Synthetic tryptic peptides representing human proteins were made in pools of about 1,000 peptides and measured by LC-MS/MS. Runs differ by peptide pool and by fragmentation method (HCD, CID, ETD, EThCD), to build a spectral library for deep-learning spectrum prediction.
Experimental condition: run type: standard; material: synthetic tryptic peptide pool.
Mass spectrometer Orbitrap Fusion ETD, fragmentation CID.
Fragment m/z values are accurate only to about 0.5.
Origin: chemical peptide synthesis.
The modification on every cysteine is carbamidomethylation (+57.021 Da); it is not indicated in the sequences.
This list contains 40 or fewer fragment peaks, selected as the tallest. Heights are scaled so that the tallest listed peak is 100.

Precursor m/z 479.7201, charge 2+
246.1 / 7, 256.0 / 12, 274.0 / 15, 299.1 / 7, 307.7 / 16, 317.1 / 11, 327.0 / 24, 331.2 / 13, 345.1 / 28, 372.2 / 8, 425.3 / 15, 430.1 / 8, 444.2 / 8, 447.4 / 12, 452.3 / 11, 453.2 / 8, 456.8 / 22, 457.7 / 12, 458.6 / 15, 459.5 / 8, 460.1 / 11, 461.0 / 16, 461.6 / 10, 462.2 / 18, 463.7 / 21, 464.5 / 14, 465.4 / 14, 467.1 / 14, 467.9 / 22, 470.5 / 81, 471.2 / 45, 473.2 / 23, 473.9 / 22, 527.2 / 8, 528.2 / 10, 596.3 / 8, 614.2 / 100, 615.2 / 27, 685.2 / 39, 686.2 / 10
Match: [+26.0157]-CSAPGESPK
Conf.: 80%
Fragment ions:
246.1: a2
256.0: b2-18
274.0: b2
307.7: y6^2
317.1: a3
327.0: b3-18
331.2: y3
345.1: b3
460.1: y4
470.5: precursor-18^2
614.2: y6
615.2: y6 isotope
685.2: y7
686.2: y7 isotope